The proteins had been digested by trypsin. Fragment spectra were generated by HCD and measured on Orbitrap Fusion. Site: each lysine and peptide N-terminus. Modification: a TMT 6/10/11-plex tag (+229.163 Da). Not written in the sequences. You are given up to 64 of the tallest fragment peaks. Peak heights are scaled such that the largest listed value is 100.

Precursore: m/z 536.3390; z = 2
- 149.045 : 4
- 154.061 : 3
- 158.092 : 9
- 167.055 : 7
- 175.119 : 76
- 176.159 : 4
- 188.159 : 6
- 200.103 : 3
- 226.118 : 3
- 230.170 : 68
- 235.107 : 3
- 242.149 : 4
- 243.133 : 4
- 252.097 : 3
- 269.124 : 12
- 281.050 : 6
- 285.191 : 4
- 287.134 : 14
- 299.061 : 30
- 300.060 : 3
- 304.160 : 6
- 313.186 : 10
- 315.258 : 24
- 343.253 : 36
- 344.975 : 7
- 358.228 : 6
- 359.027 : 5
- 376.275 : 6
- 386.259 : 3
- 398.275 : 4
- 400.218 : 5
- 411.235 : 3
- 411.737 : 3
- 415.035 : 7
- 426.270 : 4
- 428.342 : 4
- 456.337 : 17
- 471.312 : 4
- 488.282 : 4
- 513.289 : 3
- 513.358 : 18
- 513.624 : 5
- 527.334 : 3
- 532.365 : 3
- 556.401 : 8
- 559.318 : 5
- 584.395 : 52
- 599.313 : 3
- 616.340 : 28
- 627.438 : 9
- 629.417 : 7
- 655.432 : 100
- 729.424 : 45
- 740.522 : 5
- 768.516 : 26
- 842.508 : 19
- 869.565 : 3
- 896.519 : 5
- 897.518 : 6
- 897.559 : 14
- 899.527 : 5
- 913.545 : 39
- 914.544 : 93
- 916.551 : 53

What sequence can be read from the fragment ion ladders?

Neutral precursor mass: 1070.663 Da, from m/z 536.3390 at charge 2+.

y-ion series, C-terminus onward, starting at 19.018 (water plus a proton):
y1 175.119: +156.101 = R
y2 304.160: +129.041 = E
y4 488.282: +184.122 = a gap that may be A + L/I (this step gives no order)
y5 559.318: +71.036 = A
y6 616.340: +57.022 = G
y7 729.424: +113.084 = L/I
How far from the last y ion to MH+? 342.25 = L/I with the terminal +229.16

Reading the b ions from the N-terminus, with a proton (1.007) as the start:
b1 343.253: +342.246 = L/I with the terminal +229.16
b2 456.337: +113.084 = L/I
b3 513.358: +57.021 = G
b4 584.395: +71.037 = A
b5 655.432: +71.037 = A
b6 768.516: +113.084 = L/I
b7 897.559: +129.043 = E
The gap from the last b ion to the whole peptide (MH+, less water) is 156.10, which corresponds to R

Result: LLGAAIER, 1070.665 Da (calculated). These steps cannot tell L from I.

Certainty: confident
Explained peaks: y1 (175.119); y2 (304.160); y4 (488.282); y5 (559.318); y6 (616.340); y7 (729.424); b1 (343.253); b2 (456.337); b3 (513.358); b4 (584.395); b5 (655.432); b6 (768.516); b7 (897.559); y1-NH3 (158.092); y2-NH3 (287.134); y3-NH3 (400.218); y6-NH3 (599.313); a1 (315.258); a2 (428.342); a4 (556.401); a5 (627.438); a6 (740.522); a7 (869.565); precursor-H2O++ (527.334); internal GAA (200.103); internal LGA (242.149); internal IE (243.133); internal LGAA (313.186); cleaved tag (230.170)